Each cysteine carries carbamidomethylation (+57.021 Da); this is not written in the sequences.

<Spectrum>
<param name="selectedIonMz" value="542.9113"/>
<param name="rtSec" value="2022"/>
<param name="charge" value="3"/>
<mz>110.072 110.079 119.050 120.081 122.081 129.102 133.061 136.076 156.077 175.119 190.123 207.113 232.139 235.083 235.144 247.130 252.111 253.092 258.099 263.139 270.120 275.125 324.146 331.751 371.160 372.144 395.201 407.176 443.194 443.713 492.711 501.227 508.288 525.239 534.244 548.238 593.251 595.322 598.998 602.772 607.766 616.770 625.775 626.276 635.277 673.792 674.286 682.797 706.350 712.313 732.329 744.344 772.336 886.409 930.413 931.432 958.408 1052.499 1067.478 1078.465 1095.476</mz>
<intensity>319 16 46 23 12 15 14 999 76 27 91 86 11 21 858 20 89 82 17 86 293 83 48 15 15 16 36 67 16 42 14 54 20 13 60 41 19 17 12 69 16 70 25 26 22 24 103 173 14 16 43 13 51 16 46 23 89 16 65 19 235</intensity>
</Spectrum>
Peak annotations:
- 110.072: Imm-H
- 120.081: Imm-F
- 133.061: y1
- 136.076: Imm-Y
- 235.144: a2
- 247.130: internal-HH-CO
- 252.111: y2-H2O
- 253.092: y2-NH3
- 263.139: b2
- 270.120: y2
- 275.125: internal-HH
- 324.146: internal-HW
- 407.176: y3
- 443.713: y6++
- 492.711: y7-NH3++
- 501.227: y7++
- 593.251: y4
- 626.276: b5
- 673.792: y10-H2O++
- 674.286: y10-NH3++
- 682.797: y10++
- 732.329: y11++
- 886.409: y6
Candidate: YVSFEDRHWHHN
Confidence: almost certain
Chemical formula: C74H95N23O20; From protein: Four and a half LIM domains protein 3 (FHL3, Q13643); Taxon: Homo sapiens; Order taken from the database: S3-E5, R7-H8

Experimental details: The sample comes from Homo sapiens. These are HCD spectra.